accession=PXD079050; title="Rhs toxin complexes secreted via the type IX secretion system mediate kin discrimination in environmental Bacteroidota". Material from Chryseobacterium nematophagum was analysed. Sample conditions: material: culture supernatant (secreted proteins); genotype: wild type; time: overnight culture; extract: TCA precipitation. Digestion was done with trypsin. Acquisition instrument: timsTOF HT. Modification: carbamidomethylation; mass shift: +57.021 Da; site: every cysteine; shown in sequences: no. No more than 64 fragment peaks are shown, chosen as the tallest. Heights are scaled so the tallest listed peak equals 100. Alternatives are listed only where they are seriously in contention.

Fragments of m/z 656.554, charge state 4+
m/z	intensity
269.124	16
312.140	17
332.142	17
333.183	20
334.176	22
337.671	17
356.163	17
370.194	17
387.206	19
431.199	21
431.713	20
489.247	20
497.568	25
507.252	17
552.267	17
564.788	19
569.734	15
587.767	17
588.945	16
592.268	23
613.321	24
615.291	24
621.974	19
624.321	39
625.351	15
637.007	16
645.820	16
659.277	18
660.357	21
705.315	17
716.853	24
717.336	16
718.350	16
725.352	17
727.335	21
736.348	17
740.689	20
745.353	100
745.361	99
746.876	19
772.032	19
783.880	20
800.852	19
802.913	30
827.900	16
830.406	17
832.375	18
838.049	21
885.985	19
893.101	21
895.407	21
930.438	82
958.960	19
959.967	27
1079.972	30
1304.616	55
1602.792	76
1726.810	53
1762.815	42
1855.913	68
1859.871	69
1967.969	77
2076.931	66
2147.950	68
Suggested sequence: IFTNACGPCIGQWDREGAEKGEK, probability 0.90
Modifications: only the fixed ones; Theoretical neutral mass: 2622.1955 Da; Bond coverage: 10 of 22; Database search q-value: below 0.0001; Measured neutral mass: 2622.187 Da
Explained peaks: 333.18 -> y3, 716.85 -> y12++, 736.35 -> y13-H2O++, 745.35 -> y13++, 930.44 -> y16++, 958.96 -> y17++, 1304.62 -> y11, 1602.79 -> y14, 1762.82 -> y15, 1859.87 -> y16, 2076.93 -> y18, 2147.95 -> y19